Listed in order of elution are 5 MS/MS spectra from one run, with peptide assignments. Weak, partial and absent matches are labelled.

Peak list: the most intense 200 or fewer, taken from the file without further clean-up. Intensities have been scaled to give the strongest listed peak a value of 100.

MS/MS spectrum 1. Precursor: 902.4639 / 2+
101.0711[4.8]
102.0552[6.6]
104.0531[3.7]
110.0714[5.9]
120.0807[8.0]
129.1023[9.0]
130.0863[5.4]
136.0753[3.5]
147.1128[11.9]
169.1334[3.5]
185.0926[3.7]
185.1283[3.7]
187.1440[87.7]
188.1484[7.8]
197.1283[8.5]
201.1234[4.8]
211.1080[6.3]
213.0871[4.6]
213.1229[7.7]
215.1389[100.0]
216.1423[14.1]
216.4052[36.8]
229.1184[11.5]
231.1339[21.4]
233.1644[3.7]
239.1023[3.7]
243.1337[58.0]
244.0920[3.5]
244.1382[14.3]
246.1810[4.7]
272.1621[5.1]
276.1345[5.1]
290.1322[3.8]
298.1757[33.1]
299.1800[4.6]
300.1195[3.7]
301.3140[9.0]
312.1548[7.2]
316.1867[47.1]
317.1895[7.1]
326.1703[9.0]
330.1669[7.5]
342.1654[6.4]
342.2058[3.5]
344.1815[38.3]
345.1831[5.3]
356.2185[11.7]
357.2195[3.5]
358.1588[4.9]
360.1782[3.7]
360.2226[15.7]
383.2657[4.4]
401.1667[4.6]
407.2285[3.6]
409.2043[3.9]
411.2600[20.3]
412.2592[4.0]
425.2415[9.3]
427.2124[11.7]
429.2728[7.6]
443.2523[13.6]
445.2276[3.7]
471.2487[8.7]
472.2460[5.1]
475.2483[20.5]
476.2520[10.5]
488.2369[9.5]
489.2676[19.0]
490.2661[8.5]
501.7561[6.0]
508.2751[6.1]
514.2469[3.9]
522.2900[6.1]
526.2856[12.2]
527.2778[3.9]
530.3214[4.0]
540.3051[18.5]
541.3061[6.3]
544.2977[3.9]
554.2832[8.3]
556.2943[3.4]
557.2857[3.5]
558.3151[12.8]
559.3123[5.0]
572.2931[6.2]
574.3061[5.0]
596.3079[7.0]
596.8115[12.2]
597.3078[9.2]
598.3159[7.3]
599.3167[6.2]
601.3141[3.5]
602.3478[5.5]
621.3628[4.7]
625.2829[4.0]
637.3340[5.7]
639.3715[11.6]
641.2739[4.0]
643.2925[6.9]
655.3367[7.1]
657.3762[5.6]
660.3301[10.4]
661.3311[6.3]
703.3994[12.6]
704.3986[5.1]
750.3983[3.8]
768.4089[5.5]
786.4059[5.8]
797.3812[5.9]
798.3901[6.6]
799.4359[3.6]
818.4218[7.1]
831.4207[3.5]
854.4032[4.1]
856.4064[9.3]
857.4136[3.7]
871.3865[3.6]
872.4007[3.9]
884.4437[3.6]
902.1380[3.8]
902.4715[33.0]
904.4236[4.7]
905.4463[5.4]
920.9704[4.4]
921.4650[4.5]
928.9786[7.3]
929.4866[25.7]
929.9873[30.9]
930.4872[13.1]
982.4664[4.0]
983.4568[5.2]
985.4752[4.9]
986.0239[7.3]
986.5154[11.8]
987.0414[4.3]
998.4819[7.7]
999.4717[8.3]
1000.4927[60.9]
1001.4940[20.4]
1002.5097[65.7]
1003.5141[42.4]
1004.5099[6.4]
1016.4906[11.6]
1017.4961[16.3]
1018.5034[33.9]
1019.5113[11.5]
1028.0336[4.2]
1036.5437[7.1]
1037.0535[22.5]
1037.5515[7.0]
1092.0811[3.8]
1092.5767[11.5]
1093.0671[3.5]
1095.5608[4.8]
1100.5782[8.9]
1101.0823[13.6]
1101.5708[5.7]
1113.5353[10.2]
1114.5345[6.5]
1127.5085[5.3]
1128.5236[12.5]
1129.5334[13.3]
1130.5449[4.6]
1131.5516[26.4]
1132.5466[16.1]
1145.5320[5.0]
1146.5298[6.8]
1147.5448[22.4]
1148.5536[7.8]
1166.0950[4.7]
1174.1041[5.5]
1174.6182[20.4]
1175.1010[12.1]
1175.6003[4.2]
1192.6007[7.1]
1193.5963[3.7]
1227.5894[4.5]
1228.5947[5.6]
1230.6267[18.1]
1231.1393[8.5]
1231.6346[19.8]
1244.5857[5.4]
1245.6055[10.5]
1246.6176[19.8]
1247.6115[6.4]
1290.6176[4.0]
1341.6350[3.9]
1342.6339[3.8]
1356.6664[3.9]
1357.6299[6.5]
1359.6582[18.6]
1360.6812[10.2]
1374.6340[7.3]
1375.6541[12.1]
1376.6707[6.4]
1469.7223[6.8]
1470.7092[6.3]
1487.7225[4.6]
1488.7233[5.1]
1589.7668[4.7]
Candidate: TITLEVEP[Oxidation]SDTIENVK
Confidence in the match: 70%
Close rivals: -
Peak identities: 147.1128 y1; 246.1810 y2; 360.2226 y3; 489.2676 y4; 602.3478 y5; 703.3994 y6; 818.4218 y7; 905.4463 y8; 1018.5034 y9; 1147.5448 y10; 1246.6176 y11; 1375.6541 y12; 1488.7233 y13; 1589.7668 y14; 215.1389 b2; 316.1867 b3; 429.2728 b4; 558.3151 b5; 657.3762 b6; 986.5154 b9; 129.1023 y1-H2O; 130.0863 y1-NH3; 471.2487 y4-H2O; 472.2460 y4-NH3; 1000.4927 y9-H2O; 1129.5334 y10-H2O; 1228.5947 y11-H2O; 1357.6299 y12-H2O; 786.4059 y14-H2O 2+; 197.1283 b2-H2O; 298.1757 b3-H2O; 411.2600 b4-H2O; 540.3051 b5-H2O; 639.3715 b6-H2O; 768.4089 b7-H2O; 187.1440 a2; 530.3214 a5; 201.1234 internal EV-CO; 211.1080 internal EV-H2O; 229.1184 internal EV; 243.1337 internal LE; 244.0920 internal EN; 312.1548 internal DTI-H2O; 326.1703 internal TLE-H2O; 330.1669 internal DTI; 342.1654 internal VEP[Oxidation]; 344.1815 internal TLE; 358.1588 internal EVE; 443.2523 internal TLEV; 102.0552 imm. E; 188.1484 a2 isotope; 216.1423 b2 isotope; 244.1382 internal LE isotope; 299.1800 b3-H2O isotope; 317.1895 b3 isotope; 345.1831 internal TLE isotope; 412.2592 b4-H2O isotope; 490.2661 y4 isotope; 541.3061 b5-H2O isotope; 704.3986 y6 isotope; 1001.4940 y9-H2O isotope; 1019.5113 y9 isotope; 1130.5449 y10-H2O isotope; 1148.5536 y10 isotope; 1247.6115 y11 isotope

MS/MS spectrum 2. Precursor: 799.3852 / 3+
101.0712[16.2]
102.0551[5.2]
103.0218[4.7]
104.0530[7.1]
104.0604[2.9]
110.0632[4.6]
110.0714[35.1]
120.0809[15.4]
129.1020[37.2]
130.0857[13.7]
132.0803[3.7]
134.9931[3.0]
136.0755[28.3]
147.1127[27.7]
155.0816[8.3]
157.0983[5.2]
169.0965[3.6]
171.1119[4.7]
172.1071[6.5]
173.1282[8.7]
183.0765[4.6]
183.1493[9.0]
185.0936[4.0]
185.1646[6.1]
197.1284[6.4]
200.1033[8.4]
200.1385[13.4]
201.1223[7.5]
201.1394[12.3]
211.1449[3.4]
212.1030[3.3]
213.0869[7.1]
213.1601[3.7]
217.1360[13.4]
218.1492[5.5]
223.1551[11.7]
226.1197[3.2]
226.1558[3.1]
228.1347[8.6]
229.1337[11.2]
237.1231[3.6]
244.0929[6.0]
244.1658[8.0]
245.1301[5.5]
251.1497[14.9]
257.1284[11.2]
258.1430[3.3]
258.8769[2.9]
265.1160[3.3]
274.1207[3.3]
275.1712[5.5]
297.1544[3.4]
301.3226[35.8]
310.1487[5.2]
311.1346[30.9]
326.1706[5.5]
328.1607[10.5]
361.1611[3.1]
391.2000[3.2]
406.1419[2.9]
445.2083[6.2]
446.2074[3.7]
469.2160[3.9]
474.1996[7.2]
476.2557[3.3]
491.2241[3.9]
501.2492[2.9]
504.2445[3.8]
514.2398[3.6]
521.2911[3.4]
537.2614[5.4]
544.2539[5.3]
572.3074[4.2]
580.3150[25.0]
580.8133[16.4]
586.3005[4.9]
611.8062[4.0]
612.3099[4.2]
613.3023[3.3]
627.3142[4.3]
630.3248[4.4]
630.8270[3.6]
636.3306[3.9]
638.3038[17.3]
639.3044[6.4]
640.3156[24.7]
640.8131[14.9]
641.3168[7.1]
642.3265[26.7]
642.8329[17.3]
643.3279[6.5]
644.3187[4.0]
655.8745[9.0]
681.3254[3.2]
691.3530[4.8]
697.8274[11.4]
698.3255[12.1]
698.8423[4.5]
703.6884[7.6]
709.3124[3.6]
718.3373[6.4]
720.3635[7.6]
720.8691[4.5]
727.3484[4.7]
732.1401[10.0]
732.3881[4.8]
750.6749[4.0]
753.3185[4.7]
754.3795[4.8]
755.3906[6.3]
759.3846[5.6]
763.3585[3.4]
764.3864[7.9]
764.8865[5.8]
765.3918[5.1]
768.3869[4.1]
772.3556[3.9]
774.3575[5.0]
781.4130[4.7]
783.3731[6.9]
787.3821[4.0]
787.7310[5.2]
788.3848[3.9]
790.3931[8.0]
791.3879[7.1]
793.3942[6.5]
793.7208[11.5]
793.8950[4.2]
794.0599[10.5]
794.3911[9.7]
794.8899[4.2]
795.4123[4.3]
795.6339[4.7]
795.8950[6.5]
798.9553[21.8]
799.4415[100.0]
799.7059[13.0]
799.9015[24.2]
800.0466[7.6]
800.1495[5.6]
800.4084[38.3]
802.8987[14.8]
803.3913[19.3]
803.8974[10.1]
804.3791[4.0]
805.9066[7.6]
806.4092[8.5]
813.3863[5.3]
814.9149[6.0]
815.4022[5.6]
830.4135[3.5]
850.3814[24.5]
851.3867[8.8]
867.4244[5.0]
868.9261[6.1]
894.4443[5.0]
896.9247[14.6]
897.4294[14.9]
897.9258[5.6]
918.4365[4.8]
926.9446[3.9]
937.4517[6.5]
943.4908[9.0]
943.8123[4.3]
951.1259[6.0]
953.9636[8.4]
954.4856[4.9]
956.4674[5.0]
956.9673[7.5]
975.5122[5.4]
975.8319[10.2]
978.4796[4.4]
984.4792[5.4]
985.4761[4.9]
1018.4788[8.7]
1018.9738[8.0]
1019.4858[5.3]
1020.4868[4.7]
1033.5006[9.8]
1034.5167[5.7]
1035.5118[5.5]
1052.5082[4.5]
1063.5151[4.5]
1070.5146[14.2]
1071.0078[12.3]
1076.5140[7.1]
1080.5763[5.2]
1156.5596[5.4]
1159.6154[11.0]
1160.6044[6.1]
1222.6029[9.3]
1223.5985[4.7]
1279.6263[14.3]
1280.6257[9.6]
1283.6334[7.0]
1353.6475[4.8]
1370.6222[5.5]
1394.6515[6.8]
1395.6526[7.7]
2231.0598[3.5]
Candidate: QAQYLGMPIN[Deamidated]GPFKPDHYRY
Confidence in the match: 90%
Close rivals: -
Modified residues: deamidation on N10
Calculated mass: 2395.1419 Da
Peak identities: 501.2492 y3; 638.3038 y4; 850.3814 y6; 978.4796 y7; 1222.6029 y9; 611.8062 y9 2+; 1279.6263 y10; 640.3156 y10 2+; 1394.6515 y11; 697.8274 y11 2+; 754.3795 y12 2+; 802.8987 y13 2+; 896.9247 y15 2+; 200.1033 b2; 328.1607 b3; 491.2241 b4; 183.0765 b2-NH3; 310.1487 b3-H2O; 311.1346 b3-NH3; 474.1996 b4-NH3; 586.3005 b5-H2O; 774.3575 b7-H2O; 1156.5596 b11-H2O; 101.0712 a1; 172.1071 a2; 793.3942 precursor-H2O 3+; 793.7208 precursor-NH3 3+; 326.1706 internal PIN[Deamidated]; 627.3142 internal PIN[Deamidated]GPF; 104.0530 imm. M; 110.0714 imm. H; 120.0809 imm. F; 136.0755 imm. Y; 612.3099 y9 2+ isotope; 639.3044 y4 isotope; 640.8131 y10 2+ isotope; 641.3168 y10 2+ 2nd isotope; 698.3255 y11 2+ isotope; 794.0599 precursor-NH3 3+ isotope; 794.3911 precursor-NH3 3+ 2nd isotope; 851.3867 y6 isotope; 897.4294 y15 2+ isotope; 897.9258 y15 2+ 2nd isotope; 1223.5985 y9 isotope; 1280.6257 y10 isotope; 1395.6526 y11 isotope

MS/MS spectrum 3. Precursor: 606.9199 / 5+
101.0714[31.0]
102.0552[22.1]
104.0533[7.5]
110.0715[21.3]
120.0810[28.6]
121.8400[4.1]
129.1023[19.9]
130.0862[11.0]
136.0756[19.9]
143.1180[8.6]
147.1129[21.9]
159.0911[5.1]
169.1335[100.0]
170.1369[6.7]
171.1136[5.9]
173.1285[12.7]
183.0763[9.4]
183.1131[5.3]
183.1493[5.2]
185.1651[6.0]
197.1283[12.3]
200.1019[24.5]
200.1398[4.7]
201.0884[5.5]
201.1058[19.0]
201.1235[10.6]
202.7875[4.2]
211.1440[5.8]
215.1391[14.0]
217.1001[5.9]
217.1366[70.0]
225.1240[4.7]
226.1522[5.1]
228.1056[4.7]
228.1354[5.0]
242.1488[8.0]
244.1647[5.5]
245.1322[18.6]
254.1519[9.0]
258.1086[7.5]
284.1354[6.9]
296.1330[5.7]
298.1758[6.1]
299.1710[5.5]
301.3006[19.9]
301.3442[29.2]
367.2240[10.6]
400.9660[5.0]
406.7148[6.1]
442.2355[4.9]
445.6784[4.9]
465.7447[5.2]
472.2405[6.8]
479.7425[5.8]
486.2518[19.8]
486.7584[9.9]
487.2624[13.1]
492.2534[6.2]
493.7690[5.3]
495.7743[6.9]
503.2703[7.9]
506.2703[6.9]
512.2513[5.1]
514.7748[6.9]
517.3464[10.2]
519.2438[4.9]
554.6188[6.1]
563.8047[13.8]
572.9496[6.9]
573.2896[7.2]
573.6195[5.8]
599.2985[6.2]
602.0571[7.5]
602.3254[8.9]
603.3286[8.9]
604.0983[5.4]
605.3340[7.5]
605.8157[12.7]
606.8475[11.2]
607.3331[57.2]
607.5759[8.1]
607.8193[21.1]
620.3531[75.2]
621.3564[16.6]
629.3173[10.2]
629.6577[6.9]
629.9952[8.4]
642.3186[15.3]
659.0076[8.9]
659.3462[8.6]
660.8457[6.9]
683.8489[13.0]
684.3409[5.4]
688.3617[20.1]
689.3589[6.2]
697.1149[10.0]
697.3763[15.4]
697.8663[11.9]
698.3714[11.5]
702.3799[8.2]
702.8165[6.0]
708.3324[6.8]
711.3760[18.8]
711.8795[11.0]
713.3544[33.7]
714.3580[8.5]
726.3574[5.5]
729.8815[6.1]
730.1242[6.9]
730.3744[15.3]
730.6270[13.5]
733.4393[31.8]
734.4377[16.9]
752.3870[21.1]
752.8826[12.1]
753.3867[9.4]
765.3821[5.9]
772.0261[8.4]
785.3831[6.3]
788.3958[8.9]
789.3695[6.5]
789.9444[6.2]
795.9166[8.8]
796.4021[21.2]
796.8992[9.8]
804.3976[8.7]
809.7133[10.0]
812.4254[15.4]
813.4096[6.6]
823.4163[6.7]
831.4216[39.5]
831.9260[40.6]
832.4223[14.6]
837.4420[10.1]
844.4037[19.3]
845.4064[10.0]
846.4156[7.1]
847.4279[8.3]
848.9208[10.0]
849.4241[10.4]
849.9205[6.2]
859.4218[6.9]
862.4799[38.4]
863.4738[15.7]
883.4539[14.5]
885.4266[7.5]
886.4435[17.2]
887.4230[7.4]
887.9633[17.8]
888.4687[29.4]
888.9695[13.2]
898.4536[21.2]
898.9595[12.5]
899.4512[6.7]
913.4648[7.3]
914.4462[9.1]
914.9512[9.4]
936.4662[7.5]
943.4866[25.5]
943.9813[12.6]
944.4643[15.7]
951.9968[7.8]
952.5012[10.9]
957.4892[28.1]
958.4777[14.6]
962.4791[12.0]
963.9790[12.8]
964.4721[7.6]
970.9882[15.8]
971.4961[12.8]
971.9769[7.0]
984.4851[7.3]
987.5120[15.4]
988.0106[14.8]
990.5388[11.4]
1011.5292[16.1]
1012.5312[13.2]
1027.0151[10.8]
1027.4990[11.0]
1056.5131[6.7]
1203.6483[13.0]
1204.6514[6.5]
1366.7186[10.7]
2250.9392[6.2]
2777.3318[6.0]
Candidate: LMELRGADAVAQISAHYGGVQEICTRLK picked at isotope +1
Confidence in the match: 99%
Close rivals: -
Modified residues: none
Calculated mass: 3028.5586 Da
Protein: Plasma membrane calcium-transporting ATPase 4 (Atp2b4, Q6Q477)
Peak identities: 147.1129 y1; 517.3464 y4; 620.3531 y5; 733.4393 y6; 367.2240 y6 2+; 862.4799 y7; 990.5388 y8; 495.7743 y8 2+; 1203.6483 y11; 602.3254 y11 2+; 1366.7186 y12; 683.8489 y12 2+; 752.3870 y13 2+; 831.4216 y15 2+; 554.6188 y15 3+; 887.9633 y16 2+; 951.9968 y17 2+; 987.5120 y18 2+; 796.4021 y23 3+; 245.1322 b2; 487.2624 b4; 886.4435 b8; 957.4892 b9; 970.9882 b19 2+; 129.1023 y1-H2O; 130.0862 y1-NH3; 200.1398 y3-NH3 2+; 603.3286 y5-NH3; 943.4866 y17-NH3 2+; 823.4163 b16-H2O 2+; 962.4791 b19-NH3 2+; 1011.5292 b20-H2O 2+; 217.1366 a2; 143.1180 internal AV-CO; 171.1136 internal AV; 173.1285 internal IS-CO; 183.1131 internal IS-H2O; 200.1019 internal AQ; 201.1235 internal IS; 217.1001 internal IC; 228.1354 internal VQ; 242.1488 internal QI; 258.1086 internal QE; 296.1330 internal SAH; 299.1710 internal VAQ; 101.0714 imm. Q; 102.0552 imm. E; 104.0533 imm. M; 110.0715 imm. H; 136.0756 imm. Y; 621.3564 y5 isotope; 734.4377 y6 isotope; 752.8826 y13 2+ isotope; 753.3867 y13 2+ 2nd isotope; 831.9260 y15 2+ isotope; 832.4223 y15 2+ 2nd isotope; 888.4687 y16 2+ isotope; 888.9695 y16 2+ 2nd isotope; 943.9813 y17-NH3 2+ isotope; 952.5012 y17 2+ isotope; 971.4961 b19 2+ isotope; 988.0106 y18 2+ isotope; 1204.6514 y11 isotope

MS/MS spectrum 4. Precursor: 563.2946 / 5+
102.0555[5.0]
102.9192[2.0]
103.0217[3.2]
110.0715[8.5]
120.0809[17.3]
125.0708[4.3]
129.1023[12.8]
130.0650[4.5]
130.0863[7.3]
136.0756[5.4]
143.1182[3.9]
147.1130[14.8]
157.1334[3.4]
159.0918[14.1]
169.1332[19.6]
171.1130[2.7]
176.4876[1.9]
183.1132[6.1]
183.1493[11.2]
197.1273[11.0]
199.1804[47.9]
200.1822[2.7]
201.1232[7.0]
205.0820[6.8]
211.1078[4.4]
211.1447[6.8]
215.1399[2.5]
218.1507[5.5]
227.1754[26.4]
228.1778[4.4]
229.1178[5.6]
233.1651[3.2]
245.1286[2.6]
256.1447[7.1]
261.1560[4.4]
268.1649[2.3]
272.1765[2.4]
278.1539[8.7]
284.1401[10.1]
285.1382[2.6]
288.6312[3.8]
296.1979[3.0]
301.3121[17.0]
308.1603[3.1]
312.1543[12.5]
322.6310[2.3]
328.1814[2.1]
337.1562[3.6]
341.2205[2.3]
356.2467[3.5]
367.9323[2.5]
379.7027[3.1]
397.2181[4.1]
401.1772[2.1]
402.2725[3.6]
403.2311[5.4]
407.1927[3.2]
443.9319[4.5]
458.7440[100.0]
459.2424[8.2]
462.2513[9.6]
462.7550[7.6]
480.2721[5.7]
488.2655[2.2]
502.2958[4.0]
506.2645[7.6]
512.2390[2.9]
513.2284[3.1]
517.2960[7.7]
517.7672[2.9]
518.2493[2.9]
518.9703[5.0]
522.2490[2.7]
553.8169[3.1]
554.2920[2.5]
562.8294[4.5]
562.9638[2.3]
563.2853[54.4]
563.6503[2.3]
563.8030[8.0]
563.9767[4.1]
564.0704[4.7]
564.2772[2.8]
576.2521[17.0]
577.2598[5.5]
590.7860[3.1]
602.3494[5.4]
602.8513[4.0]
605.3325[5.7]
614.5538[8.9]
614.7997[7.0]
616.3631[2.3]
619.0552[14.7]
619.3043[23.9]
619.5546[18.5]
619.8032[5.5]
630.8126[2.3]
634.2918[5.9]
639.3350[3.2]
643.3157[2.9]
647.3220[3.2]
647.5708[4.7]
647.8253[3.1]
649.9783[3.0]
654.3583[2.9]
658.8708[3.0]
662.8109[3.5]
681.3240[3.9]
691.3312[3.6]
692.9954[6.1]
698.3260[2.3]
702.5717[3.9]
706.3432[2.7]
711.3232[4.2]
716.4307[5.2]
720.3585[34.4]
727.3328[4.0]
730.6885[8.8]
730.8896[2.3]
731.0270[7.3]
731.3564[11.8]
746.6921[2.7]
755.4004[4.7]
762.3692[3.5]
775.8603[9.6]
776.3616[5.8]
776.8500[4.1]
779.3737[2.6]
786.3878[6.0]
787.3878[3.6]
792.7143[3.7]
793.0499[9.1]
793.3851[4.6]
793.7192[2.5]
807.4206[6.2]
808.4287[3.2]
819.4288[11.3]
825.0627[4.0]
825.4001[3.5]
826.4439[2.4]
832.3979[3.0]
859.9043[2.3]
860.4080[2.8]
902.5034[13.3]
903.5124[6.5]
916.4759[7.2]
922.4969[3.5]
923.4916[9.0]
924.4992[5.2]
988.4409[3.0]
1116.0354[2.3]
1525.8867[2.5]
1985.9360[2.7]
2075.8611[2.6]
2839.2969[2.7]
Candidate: LLLPWLEARIHEGCEEPATHN[Deamidated]ALAK
Confidence in the match: 98%
Close rivals: -
Modified residues: deamidation on N21
Calculated mass: 2811.4378 Da
Peak identities: 147.1130 y1; 218.1507 y2; 402.2725 y4; 517.2960 y5; 654.3583 y6; 755.4004 y7; 826.4439 y8; 923.4916 y9; 462.2513 y9 2+; 649.9783 y18 3+; 692.9954 y19 3+; 730.6885 y20 3+; 792.7143 y21 3+; 825.0627 y22 3+; 227.1754 b2; 720.3585 b19 3+; 129.1023 y1-H2O; 130.0863 y1-NH3; 201.1232 y2-NH3; 517.7672 y10-H2O 2+; 518.2493 y10-NH3 2+; 634.2918 y12-NH3 2+; 807.4206 b14-H2O 2+; 199.1804 a2; 102.0555 imm. E; 110.0715 imm. H; 159.0918 imm. W; 200.1822 a2 isotope; 228.1778 b2 isotope; 462.7550 y9 2+ isotope; 731.0270 y20 3+ isotope; 731.3564 y20 3+ 2nd isotope; 793.0499 y21 3+ isotope; 793.3851 y21 3+ 2nd isotope; 793.7192 y21 3+ 3rd isotope; 825.4001 y22 3+ isotope; 924.4992 y9 isotope

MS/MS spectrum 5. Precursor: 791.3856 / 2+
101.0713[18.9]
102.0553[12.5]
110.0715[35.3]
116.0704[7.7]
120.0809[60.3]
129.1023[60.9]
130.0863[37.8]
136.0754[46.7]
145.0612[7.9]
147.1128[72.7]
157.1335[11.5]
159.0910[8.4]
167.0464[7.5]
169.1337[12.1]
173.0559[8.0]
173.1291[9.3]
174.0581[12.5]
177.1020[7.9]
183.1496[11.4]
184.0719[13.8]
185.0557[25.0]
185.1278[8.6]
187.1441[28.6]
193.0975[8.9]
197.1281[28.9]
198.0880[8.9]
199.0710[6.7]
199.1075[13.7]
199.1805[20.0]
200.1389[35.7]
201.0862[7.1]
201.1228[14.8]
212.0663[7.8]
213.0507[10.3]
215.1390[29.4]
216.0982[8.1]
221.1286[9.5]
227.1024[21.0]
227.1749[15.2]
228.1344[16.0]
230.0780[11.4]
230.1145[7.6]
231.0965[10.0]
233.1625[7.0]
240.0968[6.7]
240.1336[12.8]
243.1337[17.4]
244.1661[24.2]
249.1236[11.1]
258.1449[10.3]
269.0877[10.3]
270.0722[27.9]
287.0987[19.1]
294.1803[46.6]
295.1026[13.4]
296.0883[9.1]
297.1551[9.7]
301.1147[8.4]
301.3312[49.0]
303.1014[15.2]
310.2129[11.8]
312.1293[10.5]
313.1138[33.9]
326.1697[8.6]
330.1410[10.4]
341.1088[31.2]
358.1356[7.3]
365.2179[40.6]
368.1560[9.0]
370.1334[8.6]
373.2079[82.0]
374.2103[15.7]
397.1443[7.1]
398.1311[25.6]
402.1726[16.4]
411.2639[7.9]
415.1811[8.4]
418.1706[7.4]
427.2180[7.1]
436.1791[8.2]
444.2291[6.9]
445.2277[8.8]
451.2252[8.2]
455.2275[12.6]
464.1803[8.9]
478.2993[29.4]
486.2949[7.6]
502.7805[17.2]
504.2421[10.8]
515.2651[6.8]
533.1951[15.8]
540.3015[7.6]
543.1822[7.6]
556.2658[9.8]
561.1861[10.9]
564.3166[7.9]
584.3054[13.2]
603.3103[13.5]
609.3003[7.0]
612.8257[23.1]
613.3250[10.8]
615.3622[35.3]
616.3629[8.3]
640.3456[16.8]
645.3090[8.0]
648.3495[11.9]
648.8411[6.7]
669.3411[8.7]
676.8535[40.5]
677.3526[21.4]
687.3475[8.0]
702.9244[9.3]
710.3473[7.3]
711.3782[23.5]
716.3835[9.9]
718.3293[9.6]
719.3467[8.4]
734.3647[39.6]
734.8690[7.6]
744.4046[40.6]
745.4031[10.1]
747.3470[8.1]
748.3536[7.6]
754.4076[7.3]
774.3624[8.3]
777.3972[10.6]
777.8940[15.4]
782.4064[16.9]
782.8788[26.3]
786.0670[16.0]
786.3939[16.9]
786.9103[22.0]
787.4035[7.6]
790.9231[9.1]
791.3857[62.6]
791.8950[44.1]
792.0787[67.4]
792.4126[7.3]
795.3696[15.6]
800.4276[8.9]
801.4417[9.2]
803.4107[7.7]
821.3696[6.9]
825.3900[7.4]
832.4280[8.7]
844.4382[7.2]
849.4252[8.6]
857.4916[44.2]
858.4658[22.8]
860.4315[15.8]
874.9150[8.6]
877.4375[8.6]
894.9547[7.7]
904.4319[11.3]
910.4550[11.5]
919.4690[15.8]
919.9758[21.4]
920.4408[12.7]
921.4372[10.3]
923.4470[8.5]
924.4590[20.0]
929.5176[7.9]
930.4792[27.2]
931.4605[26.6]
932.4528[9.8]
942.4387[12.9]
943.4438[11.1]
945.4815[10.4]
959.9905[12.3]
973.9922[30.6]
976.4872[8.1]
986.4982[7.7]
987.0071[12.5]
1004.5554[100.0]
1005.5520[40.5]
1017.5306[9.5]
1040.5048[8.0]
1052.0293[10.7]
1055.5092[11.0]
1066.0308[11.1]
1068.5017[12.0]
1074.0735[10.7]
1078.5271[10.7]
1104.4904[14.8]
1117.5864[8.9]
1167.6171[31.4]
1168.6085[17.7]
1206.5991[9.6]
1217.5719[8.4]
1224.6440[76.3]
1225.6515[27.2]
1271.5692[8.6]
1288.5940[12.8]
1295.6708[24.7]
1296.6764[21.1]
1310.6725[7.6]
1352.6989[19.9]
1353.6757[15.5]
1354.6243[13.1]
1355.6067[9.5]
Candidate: NN[Deamidated]GAGYFLEHLAFK
Confidence in the match: 99%
Close rivals: -
Modified residues: deamidation on N2
Calculated mass: 1580.7623 Da
Protein: Cytochrome b-c1 complex subunit 1, mitochondrial (Uqcrc1, Q9CZ13)
Peak identities: 147.1128 y1; 294.1803 y2; 365.2179 y3; 478.2993 y4; 615.3622 y5; 744.4046 y6; 857.4916 y7; 1004.5554 y8; 502.7805 y8 2+; 1167.6171 y9; 584.3054 y9 2+; 1224.6440 y10; 612.8257 y10 2+; 1295.6708 y11; 648.3495 y11 2+; 1352.6989 y12; 676.8535 y12 2+; 734.3647 y13 2+; 230.0780 b2; 287.0987 b3; 358.1356 b4; 1104.4904 b10; 1217.5719 b11; 1288.5940 b12; 718.3293 b13 2+; 129.1023 y1-H2O; 130.0863 y1-NH3; 212.0663 b2-H2O; 213.0507 b2-NH3; 269.0877 b3-H2O; 270.0722 b3-NH3; 341.1088 b4-NH3; 397.1443 b5-H2O; 398.1311 b5-NH3; 561.1861 b6-NH3; 1271.5692 b12-NH3; 330.1410 a4; 782.8788 precursor-NH3 2+; 791.3857 precursor 2+; 145.0612 internal N[Deamidated]G-CO; 157.1335 internal LA-CO; 173.0559 internal N[Deamidated]G; 185.1278 internal LA; 215.1390 internal LE-CO; 243.1337 internal LE; 301.1147 internal N[Deamidated]GAG; 102.0553 imm. E; 110.0715 imm. H; 120.0809 imm. F; 136.0754 imm. Y; 613.3250 y10 2+ isotope; 616.3629 y5 isotope; 677.3526 y12 2+ isotope; 734.8690 y13 2+ isotope; 745.4031 y6 isotope; 1005.5520 y8 isotope; 1225.6515 y10 isotope; 1296.6764 y11 isotope

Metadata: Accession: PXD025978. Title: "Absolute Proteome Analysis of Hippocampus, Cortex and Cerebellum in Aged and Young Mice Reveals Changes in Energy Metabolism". Source organism: Mus musculus. Recorded for this sample: strain: C57BL/10J; extract: SDS lysate, MED FASP LysC and trypsin digest. For digestion, trypsin was used. The fragmentation method was HCD, and the measurements were made on Q Exactive HF.